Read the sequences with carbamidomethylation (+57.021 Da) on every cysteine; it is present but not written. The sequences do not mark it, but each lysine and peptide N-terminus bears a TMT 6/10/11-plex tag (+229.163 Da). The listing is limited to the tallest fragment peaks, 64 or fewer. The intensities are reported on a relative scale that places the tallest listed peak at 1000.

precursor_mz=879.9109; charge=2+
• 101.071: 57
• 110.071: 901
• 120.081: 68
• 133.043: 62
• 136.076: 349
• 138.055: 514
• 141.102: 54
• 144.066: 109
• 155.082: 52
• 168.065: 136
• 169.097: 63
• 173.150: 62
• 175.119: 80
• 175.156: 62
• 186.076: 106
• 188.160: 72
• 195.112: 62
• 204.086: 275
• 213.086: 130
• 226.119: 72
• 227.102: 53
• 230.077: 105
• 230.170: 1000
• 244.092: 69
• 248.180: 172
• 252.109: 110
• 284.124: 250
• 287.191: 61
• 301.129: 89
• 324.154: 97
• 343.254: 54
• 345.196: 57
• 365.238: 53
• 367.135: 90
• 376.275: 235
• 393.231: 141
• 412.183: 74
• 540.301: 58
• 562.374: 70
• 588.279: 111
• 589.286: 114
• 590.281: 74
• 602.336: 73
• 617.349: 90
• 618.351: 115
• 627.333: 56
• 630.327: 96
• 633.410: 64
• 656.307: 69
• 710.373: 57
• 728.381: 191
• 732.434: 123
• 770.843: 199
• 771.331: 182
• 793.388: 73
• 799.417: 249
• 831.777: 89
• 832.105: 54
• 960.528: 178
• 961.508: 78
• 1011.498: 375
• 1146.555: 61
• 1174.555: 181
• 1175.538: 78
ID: YFSTAPDYHNDVT (99%)
Mods: only the fixed ones; Formula: C77[13C]4H112N17[15N]O26; Calculated mass: 1757.8100 Da; Matched intensity: 47%; Protein: Jacalin-type lectin domain-containing protein (A0A3Q2I8J7); Taxon: Equus caballus; Measured neutral mass: 1757.807 Da; Specificity: one end was not made by the enzyme; Residues whose order the peaks leave open: P6-D7, N10-D11, V12-T13
Interpreted peaks: 393.231: b1 +Y, 540.301: b2 +F, 627.333: b3 +S, 728.381: b4 +T, 799.417: b5 +A, 1011.498: b7 +PD, 1174.555: b8 +Y, 656.307: b9++ +H, 770.843: b11++ +ND, 710.373: b4-H2O, 365.238: a1, 284.124: internal APD, 367.135: internal HND, 110.071: H immonium, 120.081: F immonium, 136.076: Y immonium, 230.170: cleaved tag

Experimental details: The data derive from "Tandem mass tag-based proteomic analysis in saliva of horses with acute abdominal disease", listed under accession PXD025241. Sampled organism(s): Equus caballus. Sample conditions: material: saliva; mixed conditions: acute abdominal disease and healthy horses with pooled internal standard. enzyme=trypsin. Acquisition was done on Q Exactive Plus.